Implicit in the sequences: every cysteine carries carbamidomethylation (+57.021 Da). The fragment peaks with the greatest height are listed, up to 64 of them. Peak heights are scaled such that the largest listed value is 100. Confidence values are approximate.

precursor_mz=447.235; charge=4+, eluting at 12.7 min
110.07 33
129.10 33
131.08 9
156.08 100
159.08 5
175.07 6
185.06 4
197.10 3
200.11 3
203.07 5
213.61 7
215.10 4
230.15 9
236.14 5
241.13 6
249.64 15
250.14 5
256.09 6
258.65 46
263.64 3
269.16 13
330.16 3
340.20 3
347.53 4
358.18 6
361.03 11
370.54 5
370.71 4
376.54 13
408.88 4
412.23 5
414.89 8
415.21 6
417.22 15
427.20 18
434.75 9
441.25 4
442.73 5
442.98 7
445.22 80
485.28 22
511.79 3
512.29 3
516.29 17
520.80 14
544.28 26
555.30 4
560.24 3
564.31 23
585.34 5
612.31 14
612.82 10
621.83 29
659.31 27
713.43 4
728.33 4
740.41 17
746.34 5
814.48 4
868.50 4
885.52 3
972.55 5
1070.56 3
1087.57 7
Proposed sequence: GRGSSVDSATKKGNTALH
Est. probability: 0.99
Modifications: none | Monoisotopic mass: 1784.9129 Da | Share of listed intensity explained: 75% | Backbone bonds with an ion: 12 of 17 | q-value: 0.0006 | Protein's organism: Homo sapiens | Cleavage: one end was not made by the enzyme | Residues the ladder does not order: G1-S4, G13-N14, T15-A16
Interpreted peaks: y1+ at 156.08, b5+ at 445.22, immonium H at 110.07, y12++ at 621.83, b7+ at 659.31, b6+ at 544.28, y11++ at 564.31, y9++ at 485.28, b5-H2O+ at 427.20, a6+ at 516.29, y7+ at 740.41, a5+ at 417.22, y6+ at 612.31, y10++ at 520.80, y2+ at 269.16, y11+++ at 376.54, y12-H2O++ at 612.82, internal SA-CO at 131.08, y8++ at 434.75, internal TK at 230.15, y12+++ at 414.89, prec-NH3++++ at 442.98, b4+ at 358.18, internal SS at 175.07, internal DS at 203.07, b8+ at 746.34, prec-H2O++++ at 442.73, internal SA at 159.08, internal VD at 215.10, y11-H2O++ at 555.30, b8-H2O+ at 728.33, y4+ at 441.25, y8+ at 868.50, y7++ at 370.71, y10+++ at 347.53, internal DS-H2O at 185.06, b7++ at 330.16, b2-NH3+ at 197.10, y10-H2O++ isotope at 512.29, y10-H2O++ at 511.79, b6-H2O++ at 263.64

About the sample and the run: The material is from Homo sapiens. Sarkosyl-insoluble filaments, HFIP disassembly, urea, reduction/alkylation, chymotrypsin digestion, STAGE-tip fractionation (5-60% MeCN), nanoLC C18, Q Exactive Plus, DDA top15. The sample: material: prefrontal cortex, sarkosyl-insoluble filament extract; clinical group: FTLD-TDP type C; extract: sarkosyl-insoluble, chymotrypsin digest; fraction: 4. Proteins were proteolysed with chymotrypsin. Acquisition details: instrument Q Exactive Plus, fragmentation HCD.